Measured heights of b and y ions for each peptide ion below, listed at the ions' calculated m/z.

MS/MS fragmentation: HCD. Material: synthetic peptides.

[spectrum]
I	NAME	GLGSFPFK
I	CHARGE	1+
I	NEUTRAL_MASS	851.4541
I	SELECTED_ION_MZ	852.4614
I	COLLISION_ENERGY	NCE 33
391.234, 1.000 = y3
294.181, 0.170 = y2
147.113, 0.130 = y1
538.302, 0.130 = y4
682.356, 0.080 = y6
171.113, 0.040 = b2
315.166, 0.040 = b4
228.134, 0.030 = b3
625.334, 0.030 = y5
462.235, 0.020 = b5
559.287, 0.020 = b6
706.356, 0.010 = b7

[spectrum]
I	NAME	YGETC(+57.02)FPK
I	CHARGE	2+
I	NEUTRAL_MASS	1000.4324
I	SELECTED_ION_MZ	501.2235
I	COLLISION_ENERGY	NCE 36
244.166, 1.000 = y2
838.376, 0.470 = y7
221.092, 0.280 = b2
391.234, 0.280 = y3
652.312, 0.230 = y5
147.113, 0.220 = y1
551.265, 0.120 = y4
781.355, 0.110 = y6
350.135, 0.030 = b3

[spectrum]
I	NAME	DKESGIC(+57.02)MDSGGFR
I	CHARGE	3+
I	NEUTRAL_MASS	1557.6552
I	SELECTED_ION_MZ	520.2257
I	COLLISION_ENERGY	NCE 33
638.289, 1.000 = y6
523.262, 0.960 = y5
769.330, 0.510 = y7
630.309, 0.490 = b6
436.230, 0.480 = y4
517.225, 0.330 = b5
790.340, 0.170 = b7
175.119, 0.150 = y1
929.360, 0.140 = y8
379.209, 0.130 = y3
373.172, 0.100 = b3
244.129, 0.090 = b2
465.184, 0.070 = y8 2+
460.204, 0.060 = b4
262.135, 0.040 = y5 2+
322.187, 0.030 = y2
395.674, 0.030 = b7 2+
315.658, 0.020 = b6 2+
385.169, 0.020 = y7 2+
921.380, 0.020 = b8
1036.407, 0.020 = b9

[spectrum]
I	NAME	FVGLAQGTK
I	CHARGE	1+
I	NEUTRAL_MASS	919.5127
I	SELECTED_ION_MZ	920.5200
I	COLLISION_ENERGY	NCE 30
674.383, 1.000 = y7
504.278, 0.830 = y5
433.241, 0.670 = y4
304.166, 0.390 = b3
305.182, 0.290 = y3
488.287, 0.280 = b5
616.345, 0.250 = b6
773.452, 0.220 = y8
417.250, 0.190 = b4
247.144, 0.180 = b2
147.113, 0.140 = y1